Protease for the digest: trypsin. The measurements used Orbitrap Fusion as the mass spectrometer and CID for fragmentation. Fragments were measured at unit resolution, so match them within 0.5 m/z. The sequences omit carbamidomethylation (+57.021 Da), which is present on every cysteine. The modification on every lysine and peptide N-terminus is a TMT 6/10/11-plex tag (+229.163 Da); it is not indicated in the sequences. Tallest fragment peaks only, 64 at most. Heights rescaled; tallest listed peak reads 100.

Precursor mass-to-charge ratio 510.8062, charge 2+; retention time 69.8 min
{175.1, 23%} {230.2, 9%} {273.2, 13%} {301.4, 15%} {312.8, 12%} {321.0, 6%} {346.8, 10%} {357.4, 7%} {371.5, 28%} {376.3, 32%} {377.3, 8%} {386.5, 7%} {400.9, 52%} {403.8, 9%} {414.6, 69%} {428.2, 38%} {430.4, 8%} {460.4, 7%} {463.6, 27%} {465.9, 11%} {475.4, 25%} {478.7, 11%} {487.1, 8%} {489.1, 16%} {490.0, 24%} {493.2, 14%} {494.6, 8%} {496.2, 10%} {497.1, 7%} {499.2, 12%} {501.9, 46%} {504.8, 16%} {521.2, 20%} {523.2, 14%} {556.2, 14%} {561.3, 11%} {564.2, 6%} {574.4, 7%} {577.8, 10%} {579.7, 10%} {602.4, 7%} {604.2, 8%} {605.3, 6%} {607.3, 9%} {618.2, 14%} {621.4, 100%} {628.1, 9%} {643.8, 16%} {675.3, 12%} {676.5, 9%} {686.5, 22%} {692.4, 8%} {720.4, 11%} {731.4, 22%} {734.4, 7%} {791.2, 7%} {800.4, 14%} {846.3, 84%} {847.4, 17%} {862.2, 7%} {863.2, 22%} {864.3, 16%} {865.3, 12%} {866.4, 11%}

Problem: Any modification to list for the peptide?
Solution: None.

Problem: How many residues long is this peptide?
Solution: Length: 7 residues.

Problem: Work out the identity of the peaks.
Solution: 175.1 -> y1, 460.4 -> y4, 607.3 -> y5, 720.4 -> y6, 301.4 -> b1, 561.3 -> b3, 618.2 -> b4, 731.4 -> b5, 846.3 -> b6, 273.2 -> a1, 386.5 -> a2, 501.9 -> prec-H2O++, 847.4 -> b6 iso1

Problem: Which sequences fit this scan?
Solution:
1. ALFGLDR - 99%

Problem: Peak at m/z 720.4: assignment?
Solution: The ion observed at m/z 720.4 is y6. It represents the last 6 residues (LFGLDR), charge 1+.

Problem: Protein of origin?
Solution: Isoform 3 of Transcription factor 7-like 2 (TCF7L2, Q9NQB0-3), residues 466 to 472; it is shared, with other genes numbering 1.